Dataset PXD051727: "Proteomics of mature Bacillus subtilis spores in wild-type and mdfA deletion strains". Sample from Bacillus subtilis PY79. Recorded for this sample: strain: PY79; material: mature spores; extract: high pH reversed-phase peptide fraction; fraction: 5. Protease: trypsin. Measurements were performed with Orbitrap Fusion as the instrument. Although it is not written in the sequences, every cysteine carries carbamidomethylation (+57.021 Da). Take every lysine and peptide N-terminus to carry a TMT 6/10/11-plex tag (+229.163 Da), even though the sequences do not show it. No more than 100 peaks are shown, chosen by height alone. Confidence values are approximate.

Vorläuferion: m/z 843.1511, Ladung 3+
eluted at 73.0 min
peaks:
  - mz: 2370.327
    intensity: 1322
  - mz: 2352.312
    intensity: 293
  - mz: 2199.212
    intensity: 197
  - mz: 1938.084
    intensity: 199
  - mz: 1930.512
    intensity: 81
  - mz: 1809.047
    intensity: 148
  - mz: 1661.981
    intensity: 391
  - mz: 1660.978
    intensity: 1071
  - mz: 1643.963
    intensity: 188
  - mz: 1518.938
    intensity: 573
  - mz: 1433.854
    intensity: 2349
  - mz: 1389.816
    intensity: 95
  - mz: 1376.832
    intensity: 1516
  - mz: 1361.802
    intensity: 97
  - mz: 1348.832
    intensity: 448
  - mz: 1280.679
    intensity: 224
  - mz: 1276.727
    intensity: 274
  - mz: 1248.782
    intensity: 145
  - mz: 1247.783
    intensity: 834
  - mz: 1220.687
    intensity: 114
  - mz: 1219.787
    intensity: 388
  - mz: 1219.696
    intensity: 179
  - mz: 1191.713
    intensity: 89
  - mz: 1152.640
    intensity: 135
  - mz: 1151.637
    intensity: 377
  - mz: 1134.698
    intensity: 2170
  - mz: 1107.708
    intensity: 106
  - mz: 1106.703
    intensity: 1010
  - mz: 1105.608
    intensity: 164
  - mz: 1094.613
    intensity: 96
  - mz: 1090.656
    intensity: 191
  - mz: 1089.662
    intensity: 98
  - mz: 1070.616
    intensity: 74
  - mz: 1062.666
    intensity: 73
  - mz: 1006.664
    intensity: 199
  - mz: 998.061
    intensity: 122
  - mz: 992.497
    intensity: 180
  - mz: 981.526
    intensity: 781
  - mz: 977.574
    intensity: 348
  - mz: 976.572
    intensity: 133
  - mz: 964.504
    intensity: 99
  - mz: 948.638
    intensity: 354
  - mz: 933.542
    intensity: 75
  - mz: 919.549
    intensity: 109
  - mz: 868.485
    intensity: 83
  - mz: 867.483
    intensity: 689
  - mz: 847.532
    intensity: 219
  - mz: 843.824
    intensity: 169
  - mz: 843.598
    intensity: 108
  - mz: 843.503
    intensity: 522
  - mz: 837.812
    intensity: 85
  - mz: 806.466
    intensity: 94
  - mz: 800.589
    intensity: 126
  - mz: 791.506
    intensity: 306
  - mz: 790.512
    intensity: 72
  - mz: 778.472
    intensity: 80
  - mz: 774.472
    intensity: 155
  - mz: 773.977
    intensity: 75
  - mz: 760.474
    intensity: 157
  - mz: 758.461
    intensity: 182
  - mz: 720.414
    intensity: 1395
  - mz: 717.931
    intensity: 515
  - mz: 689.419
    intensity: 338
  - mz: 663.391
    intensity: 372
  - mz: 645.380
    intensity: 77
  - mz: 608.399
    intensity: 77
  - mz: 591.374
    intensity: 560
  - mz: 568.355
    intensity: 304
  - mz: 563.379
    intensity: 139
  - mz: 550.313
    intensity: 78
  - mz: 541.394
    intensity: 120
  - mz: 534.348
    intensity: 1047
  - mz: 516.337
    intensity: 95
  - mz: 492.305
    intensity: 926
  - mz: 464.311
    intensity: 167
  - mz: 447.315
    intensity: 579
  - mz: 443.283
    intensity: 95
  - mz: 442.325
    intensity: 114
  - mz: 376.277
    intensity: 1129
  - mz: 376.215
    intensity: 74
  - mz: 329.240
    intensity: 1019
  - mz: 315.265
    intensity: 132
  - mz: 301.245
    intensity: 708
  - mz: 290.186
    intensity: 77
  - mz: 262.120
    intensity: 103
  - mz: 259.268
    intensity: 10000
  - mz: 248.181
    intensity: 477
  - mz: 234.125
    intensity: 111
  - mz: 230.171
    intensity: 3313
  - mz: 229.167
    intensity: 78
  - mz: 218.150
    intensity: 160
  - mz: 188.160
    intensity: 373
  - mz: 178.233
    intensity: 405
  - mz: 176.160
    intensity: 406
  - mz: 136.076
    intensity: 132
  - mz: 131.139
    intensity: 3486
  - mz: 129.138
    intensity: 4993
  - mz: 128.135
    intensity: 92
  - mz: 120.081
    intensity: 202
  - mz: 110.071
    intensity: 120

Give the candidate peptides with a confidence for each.
  VYVKGELEGINFGESAK (confident)

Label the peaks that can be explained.
* 120.081 = F immonium
* 128.135 = reporter ion
* 129.138 = reporter ion
* 131.139 = reporter ion
* 136.076 = Y immonium
* 230.171 = tag ion
* 234.125 = int. NF-CO
* 262.120 = int. NF
* 301.245 = a(1)
* 329.240 = b(1)
* 376.277 = y(1)
* 447.315 = y(2)
* 464.311 = a(2)
* 492.305 = b(2)
* 516.337 = y(3)-H2O
* 534.348 = y(3)
* 563.379 = a(3)
* 591.374 = b(3)
* 645.380 = y(4)-H2O
* 663.391 = y(4)
* 720.414 = y(5)
* 773.977 = b(10)++
* 867.483 = y(6)
* 868.485 = y(6) iso1
* 948.638 = b(4)
* 964.504 = y(7)-NH3
* 981.526 = y(7)
* 1094.613 = y(8)
* 1106.703 = a(6)
* 1107.708 = a(6) iso1
* 1134.698 = b(6)
* 1151.637 = y(9)
* 1152.640 = y(9) iso1
* 1219.787 = a(7)
* 1247.783 = b(7)
* 1248.782 = b(7) iso1
* 1280.679 = y(10)
* 1348.832 = a(8)
* 1376.832 = b(8)
* 1433.854 = b(9)
* 1643.963 = b(11)-NH3
* 1660.978 = b(11)
* 1661.981 = b(11) iso1
* 2199.212 = y(16)

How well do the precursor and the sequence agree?
The expected m/z is 843.1507, making the error +0.5 ppm.

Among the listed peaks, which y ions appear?
y1, y2, y3, y4, y5, y6, y7, y8, y9, y10 and y16.

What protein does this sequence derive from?
2,3,4,5-tetrahydropyridine-2,6-dicarboxylate N-acetyltransferase (dapH, O34981), residues 24 to 40.